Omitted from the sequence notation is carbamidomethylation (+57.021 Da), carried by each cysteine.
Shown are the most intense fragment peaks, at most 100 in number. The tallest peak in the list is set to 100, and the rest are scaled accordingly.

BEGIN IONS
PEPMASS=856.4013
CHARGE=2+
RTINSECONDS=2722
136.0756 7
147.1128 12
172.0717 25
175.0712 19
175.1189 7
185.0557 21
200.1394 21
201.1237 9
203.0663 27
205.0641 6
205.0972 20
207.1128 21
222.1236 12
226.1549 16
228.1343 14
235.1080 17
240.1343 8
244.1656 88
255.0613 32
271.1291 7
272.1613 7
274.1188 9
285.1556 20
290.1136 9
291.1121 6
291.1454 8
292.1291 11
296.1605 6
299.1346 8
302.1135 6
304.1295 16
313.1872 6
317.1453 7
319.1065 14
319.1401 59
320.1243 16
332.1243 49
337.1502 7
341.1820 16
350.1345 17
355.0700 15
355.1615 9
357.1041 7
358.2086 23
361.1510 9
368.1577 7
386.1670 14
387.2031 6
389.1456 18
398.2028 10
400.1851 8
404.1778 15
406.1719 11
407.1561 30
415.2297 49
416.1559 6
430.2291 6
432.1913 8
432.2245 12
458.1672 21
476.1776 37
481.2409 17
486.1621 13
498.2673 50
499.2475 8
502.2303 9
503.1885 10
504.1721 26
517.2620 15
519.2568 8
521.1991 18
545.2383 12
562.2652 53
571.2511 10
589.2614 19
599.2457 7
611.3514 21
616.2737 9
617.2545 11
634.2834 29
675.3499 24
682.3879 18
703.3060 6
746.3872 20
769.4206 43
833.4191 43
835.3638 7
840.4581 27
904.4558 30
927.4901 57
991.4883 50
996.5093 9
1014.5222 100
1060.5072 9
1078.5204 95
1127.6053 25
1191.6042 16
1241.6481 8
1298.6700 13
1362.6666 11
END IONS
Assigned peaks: y1 147.1128; y2 244.1656; y3 358.2086; y4 415.2297; y5 562.2652; y6 675.3499; y7 746.3872; y8 833.4191; y9 904.4558; y10 991.4883; y11 1078.5204; y12 1191.6042; y14 1362.6666; b2 203.0663; b3 350.1345; b4 407.1561; b5 521.1991; b6 634.2834; y2-H2O 226.1549; y3-NH3 341.1820; y4-NH3 398.2028; y5-CH4SO 498.2673; y5-NH3 545.2383; y6-CH4SO 611.3514; y7-CH4SO 682.3879; y8-CH4SO 769.4206; y9-CH4SO 840.4581; y10-CH4SO 927.4901; y11-CH4SO 1014.5222; y11-H2O 1060.5072; y12-CH4SO 1127.6053; y13-CH4SO 1241.6481; y14-CH4SO 1298.6700; b2-H2O 185.0557; b3-H2O 332.1243; b4-H2O 389.1456; b5-H2O 503.1885; b5-NH3 504.1721; b6-H2O 616.2737; b6-NH3 617.2545; b7-H2O 703.3060; a2 175.0712; internal-GN 172.0717; internal-NL-CO 200.1394; internal-LS 201.1237; internal-M[Oxidation]G 205.0641; internal-FG 205.0972; internal-SF-CO 207.1128; internal-NL 228.1343; internal-SF 235.1080; internal-SAI 272.1613; internal-SFG-H2O 274.1188; internal-GNL 285.1556; internal-SFG 292.1291; internal-SASA 317.1453; internal-M[Oxidation]GN 319.1065; internal-FGN 319.1401; internal-SFGN 406.1719; internal-IM[Oxidation]GN 432.1913; internal-FGNL 432.2245
Likeliest peptide: DSFGNLSSASAIM[Oxidation]GNPK (99%)
Molecular formula: C71H114N20O27S
Mass error: -0.1 ppm
Backbone bonds with an ion: 15 of 16
Observed mass: 1710.788 Da
Order not fixed by the main ion series: D1-S2

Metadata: The sample originates from Homo sapiens. Conditions of this sample: clinical group: histologically normal; time: fetal; material: heart; extract: SDS-PAGE gel protein fractionation; method: gel fractionation, LTQ Orbitrap Velos; fraction: 24. The data were collected using HCD fragmentation.